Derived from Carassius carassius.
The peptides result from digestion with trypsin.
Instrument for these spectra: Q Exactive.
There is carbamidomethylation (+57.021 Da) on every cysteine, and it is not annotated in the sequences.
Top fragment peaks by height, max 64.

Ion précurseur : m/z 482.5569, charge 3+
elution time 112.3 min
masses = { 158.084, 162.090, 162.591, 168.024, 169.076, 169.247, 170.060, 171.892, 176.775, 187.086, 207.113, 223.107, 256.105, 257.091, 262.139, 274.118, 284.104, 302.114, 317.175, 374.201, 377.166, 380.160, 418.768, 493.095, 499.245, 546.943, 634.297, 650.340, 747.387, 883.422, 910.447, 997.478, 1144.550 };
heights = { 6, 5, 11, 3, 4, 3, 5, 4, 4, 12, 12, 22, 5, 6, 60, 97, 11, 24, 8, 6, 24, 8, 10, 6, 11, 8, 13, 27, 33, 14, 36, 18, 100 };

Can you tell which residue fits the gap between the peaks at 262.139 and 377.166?
With a residue mass of 115.027, asparagine (N) with deamidation matches the gap of 115.027.

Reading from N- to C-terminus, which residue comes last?
Lysine, i.e. K.

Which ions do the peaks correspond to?
262.14 = y2 +DK, 377.17 = y3 +N(deam), 634.30 = y5 +EK, 747.39 = y6 +L, 374.20 = y6^2, 910.45 = y7 +Y, 997.48 = y8 +S, 499.25 = y8^2, 1144.55 = y9 +F, 302.11 = b2 +DW, 284.10 = b2-H2O, 274.12 = a2

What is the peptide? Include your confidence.
DWFSYLEKN(deam)DK
Match probability: 98%